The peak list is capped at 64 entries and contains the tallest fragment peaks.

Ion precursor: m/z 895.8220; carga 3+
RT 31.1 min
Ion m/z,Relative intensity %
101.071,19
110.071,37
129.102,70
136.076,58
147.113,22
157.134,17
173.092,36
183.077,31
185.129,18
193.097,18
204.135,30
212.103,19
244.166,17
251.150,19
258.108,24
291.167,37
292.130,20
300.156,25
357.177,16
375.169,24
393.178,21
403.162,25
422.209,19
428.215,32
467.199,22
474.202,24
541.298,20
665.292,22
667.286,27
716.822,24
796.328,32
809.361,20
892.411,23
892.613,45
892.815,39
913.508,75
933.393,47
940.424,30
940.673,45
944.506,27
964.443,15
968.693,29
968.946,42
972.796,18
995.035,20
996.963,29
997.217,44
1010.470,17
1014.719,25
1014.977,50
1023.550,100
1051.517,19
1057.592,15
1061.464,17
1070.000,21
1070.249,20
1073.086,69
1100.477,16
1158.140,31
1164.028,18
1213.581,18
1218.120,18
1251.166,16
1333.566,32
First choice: IADAGLVGYPNAGKSTLLGDISEAKPK (confidence 0.90)
Modified residues: none
Theoretical neutral mass: 2684.4385 Da
Mass error: +2.1 ppm
Explained intensity: 37%
Bond coverage: 12 of 26
Protein match: GTPase Obg (obg, B2UQ30)
Location: 175-201
Taxon: Akkermansia muciniphila
Neutral mass: 2684.444 Da
Order not fixed by the main ion series: I1-A2, P10-L17, G19-K25
Explained peaks: y1-H2O 129.10; imm(Y) 136.08; y1 147.11; a2 157.13; b2 185.13; y2 244.17; int ADA 258.11; b3 300.16; int DAGL 357.18; int YPN 375.17; b5 428.22; b6 541.30; y18++ 913.51; y9 944.51; y19++ 995.04; y20++ 1023.55; y10 1057.59; y21++ 1073.09; y23++ 1158.14; y25++ 1251.17

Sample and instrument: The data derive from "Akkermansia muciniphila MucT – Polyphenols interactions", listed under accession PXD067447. The sample under study is from Akkermansia muciniphila ATCC BAA-835. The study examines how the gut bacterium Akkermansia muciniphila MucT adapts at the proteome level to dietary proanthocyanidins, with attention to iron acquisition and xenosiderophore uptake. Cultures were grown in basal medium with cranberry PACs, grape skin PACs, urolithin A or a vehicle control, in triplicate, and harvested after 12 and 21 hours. Sample conditions: strain: MucT (ATCC BAA-835); material: cells; medium: basal medium; treatment: vehicle control; time: 21 h. The protein sample was treated with trypsin for digestion. Fragmentation by HCD; spectra measured on Orbitrap Exploris 480.